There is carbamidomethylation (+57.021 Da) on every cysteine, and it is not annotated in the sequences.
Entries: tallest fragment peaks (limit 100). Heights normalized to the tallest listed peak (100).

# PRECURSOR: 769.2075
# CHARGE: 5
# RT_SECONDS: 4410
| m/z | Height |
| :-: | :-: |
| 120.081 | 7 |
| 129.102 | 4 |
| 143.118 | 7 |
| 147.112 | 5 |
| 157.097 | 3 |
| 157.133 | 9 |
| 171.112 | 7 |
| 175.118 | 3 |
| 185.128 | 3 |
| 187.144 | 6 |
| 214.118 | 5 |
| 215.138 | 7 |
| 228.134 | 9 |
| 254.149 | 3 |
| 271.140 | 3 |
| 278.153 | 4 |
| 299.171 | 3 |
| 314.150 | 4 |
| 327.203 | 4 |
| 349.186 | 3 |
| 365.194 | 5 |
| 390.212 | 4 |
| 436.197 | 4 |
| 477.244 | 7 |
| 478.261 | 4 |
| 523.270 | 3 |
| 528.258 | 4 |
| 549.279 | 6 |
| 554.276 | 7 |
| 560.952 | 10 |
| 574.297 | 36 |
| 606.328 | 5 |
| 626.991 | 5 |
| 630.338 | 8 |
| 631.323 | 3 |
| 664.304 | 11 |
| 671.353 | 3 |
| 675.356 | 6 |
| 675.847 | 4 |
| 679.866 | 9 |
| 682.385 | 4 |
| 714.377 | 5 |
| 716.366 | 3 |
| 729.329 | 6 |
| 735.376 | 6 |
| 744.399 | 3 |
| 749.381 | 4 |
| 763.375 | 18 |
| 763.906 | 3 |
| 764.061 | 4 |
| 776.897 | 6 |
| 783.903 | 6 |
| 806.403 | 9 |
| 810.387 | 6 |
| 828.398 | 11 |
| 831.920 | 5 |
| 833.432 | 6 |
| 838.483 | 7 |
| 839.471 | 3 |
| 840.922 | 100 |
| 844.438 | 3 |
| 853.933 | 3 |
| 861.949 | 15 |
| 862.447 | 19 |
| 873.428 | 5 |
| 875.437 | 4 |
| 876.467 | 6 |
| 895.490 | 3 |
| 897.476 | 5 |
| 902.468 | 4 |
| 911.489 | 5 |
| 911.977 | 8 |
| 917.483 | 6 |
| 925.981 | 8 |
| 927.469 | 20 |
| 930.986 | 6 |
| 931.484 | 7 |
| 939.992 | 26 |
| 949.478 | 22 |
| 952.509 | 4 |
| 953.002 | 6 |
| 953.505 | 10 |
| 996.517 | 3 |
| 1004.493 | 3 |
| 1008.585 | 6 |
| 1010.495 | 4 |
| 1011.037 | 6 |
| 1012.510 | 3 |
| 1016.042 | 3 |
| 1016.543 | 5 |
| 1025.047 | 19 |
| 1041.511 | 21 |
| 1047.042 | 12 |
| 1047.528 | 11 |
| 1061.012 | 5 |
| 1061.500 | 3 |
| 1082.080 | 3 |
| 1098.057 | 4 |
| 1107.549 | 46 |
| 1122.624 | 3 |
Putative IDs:
1) NIHYNSVVNPNKATIGVGLGLPSFKPGFAEQSLMKN [highly likely]
Modified residues: none; Elemental formula: C173H273N47O50S; Calculated monoisotopic mass: 3840.9985 Da; Error: +0.7 ppm; Share of listed intensity explained: 53%; Cleavages seen: 16 of 35; Source protein: OTU domain-containing protein 5 (OTUD5, Q96G74); Position in protein: 332-367; Precursor neutral mass: 3841.001 Da
Ion assignments: y12 2+ at 675.36; y15 2+ at 840.92; y15 3+ at 560.95; y16 2+ at 897.48; y17 2+ at 925.98; y19 2+ at 1011.04; b2 at 228.13; b3 at 365.19; b4 at 528.26; b6 at 729.33; b7 at 828.40; b8 at 927.47; b9 at 1041.51; b14 2+ at 776.90; b15 2+ at 833.43; b16 2+ at 861.95; b17 2+ at 911.49; b18 2+ at 939.99; b18 3+ at 626.99; b20 2+ at 1025.05; y5-H2O at 574.30; y15-H2O 2+ at 831.92; b7-H2O at 810.39; b17-H2O 2+ at 902.47; b18-H2O 2+ at 930.99; b18-NH3 2+ at 931.48; b20-H2O 2+ at 1016.04; b20-NH3 2+ at 1016.54; int. GV-CO at 129.10; int. IG-CO at 143.12; int. GV at 157.10; int. IG at 171.11; int. TI-CO at 187.14; int. VN at 214.12; int. TI at 215.14; int. IGVG at 327.20; immonium F at 120.08; b16 2+ 13C at 862.45

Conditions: The sample originates from Homo sapiens. Sample details: extract: K-GG peptide immunoprecipitation; dose: 10 mg protein input. Tandem mass spectra were obtained by HCD.